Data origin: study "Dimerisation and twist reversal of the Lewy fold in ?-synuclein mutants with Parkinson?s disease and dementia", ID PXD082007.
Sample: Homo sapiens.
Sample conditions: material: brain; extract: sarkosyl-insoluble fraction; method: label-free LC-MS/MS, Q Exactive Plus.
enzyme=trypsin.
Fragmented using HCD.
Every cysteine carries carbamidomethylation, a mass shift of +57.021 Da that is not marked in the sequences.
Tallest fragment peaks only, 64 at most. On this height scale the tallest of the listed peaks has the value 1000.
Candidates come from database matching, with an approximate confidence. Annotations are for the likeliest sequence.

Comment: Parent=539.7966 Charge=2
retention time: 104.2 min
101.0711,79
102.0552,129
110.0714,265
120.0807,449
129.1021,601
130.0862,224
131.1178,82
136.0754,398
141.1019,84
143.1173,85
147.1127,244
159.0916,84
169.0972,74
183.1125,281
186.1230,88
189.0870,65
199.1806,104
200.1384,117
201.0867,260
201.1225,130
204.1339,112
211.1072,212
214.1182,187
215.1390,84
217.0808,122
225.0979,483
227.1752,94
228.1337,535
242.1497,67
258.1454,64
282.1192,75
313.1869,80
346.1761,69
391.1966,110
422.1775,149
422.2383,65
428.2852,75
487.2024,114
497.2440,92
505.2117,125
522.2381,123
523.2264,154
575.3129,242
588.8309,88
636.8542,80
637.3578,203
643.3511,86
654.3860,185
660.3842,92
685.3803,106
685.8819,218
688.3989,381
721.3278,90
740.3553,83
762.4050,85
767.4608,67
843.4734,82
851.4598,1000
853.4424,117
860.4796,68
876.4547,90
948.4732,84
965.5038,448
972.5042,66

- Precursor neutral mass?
  1077.579 Da [(m/z − 1.00728) × 2].

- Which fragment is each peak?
  575.3129 → y5
688.3989 → y6 +L
851.4598 → y7 +Y
965.5038 → y8 +N
228.1337 → b2 +LN
391.1966 → b3 +Y
660.3842 → b5 +LR
201.0867 → y2-H2O
948.4732 → y8-NH3
211.1072 → b2-NH3
643.3511 → b5-NH3
843.4734 → b7-NH3
422.2383 → b7-NH3++
972.5042 → b8-NH3
200.1384 → a2
102.0552 → immonium E
136.0754 → immonium Y

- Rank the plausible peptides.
  LNYLRISEA
Confidence: 0.99

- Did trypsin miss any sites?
  Yes, 1; the enzyme did not cut after R5.

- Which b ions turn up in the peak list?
  b2, b3 and b5.